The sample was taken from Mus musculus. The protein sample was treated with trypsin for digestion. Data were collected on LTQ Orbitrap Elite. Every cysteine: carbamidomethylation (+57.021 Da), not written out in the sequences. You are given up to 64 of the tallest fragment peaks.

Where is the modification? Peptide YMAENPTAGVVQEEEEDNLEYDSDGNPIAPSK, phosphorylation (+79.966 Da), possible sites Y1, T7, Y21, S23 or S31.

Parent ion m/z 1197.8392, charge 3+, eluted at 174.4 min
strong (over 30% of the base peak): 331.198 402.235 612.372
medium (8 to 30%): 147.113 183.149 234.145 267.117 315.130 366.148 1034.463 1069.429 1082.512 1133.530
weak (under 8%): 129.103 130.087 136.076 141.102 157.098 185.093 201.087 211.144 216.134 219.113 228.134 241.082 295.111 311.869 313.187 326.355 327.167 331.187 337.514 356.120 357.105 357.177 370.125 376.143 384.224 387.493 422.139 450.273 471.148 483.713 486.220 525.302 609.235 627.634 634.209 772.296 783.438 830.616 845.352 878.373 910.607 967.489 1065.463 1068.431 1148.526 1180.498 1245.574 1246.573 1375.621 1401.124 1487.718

Site = S23; peptide = YMAENPTAGVVQEEEEDNLEYDS[Phospho]DGNPIAPSK. The fragment evidence, y10 at 1065.463 and y11 at 1180.498, agrees with S23 but not with Y21. On the basis of y3 at 331.198, y4 at 402.235 and y6 at 612.372, the site that fits is S23, not S31. For b8 at 878.373, b10 at 1034.463 and b11 at 1133.530, S23 gives a match and placement on T7 gives none.

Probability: 99%
Explained peaks: y1 = 147.113; y2 = 234.145; y3 = 331.198; y4 = 402.235; y6 = 612.372; y8 = 783.438; y10 = 1065.463; y11 = 1180.498; b2 = 295.111; b3 = 366.148; b5 = 609.235; b8 = 878.373; b10 = 1034.463; b11 = 1133.530; y1-18 = 129.103; y1-17 = 130.087; y2-18 = 216.134; y3-18 = 313.187; y3-18(2+) = 157.098; y4-18 = 384.224; y10-98 = 967.489; y11-98 = 1082.512; y12-98 = 1245.574; a2 = 267.117; internal PI-28 = 183.149; internal PS = 185.093; internal AE = 201.087; internal PI = 211.144; internal VQ = 228.134; internal AEN = 315.130; internal PTAG = 327.167; internal VQE = 357.177; internal VQEE = 486.220; internal PTAGVV = 525.302; imm(Y) = 136.076; y12-98 iso1 = 1246.573